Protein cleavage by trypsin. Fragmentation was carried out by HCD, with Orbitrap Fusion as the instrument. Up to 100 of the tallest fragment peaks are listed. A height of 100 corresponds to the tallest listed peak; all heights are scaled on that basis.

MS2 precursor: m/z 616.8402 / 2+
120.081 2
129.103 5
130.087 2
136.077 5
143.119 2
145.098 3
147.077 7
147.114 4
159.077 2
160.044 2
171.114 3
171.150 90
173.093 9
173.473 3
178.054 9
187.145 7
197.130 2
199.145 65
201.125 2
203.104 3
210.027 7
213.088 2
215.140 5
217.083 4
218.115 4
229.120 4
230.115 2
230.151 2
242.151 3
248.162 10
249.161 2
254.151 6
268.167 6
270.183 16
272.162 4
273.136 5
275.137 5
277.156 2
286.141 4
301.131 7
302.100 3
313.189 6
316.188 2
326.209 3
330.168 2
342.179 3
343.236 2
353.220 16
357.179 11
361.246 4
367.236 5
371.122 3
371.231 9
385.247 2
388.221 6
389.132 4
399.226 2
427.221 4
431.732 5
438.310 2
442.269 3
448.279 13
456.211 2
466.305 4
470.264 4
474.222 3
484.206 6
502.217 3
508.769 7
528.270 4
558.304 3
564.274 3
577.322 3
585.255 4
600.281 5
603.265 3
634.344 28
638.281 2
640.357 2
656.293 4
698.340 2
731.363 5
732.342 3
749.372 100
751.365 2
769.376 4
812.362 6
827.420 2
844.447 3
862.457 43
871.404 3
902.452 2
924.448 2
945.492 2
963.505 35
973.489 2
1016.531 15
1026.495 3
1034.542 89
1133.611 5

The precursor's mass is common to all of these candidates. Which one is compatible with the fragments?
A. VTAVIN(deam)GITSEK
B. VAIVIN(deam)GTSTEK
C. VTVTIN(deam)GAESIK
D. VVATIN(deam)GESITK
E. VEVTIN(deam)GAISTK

Pick D, VVATIN(deam)GESITK. b and y ions matched: 10 for A, 3 for B, 4 for C, 15 for D and 5 for E.

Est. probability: 99%
Fragment assignments: [(749.37, "y7"), (171.15, "a2"), (1034.54, "y10"), (199.15, "b2"), (862.46, "y8"), (963.51, "y9"), (634.34, "y6"), (353.22, "b4-18"), (270.18, "b3"), (1016.53, "y10-18"), (448.28, "y4"), (248.16, "y2"), (173.09, "internal AT"), (371.23, "b4"), (187.15, "internal TI-28"), (508.77, "y10-18^2+"), (254.15, "internal VAT-18"), (129.10, "y1-18"), (215.14, "internal TI"), (731.36, "y7-18"), (431.73, "y8^2+"), (1133.61, "y11"), (286.14, "internal IN(deam)G"), (361.25, "y3"), (229.12, "internal IN(deam)"), (217.08, "internal ES"), (272.16, "internal VAT"), (389.13, "internal N(deam)GES"), (466.31, "b5-18"), (147.11, "y1"), (171.11, "internal VA"), (145.10, "internal AT-28"), (844.45, "y8-18"), (302.10, "internal N(deam)GE"), (558.30, "y11-18^2+"), (577.32, "y5"), (732.34, "y7-17"), (945.49, "y9-18"), (197.13, "internal TI-18"), (201.13, "internal SI"), (143.12, "internal VA-28"), (385.25, "internal VATI"), (343.24, "y3-18"), (230.15, "y2-18"), (330.17, "internal TIN(deam)"), (130.09, "y1-17")]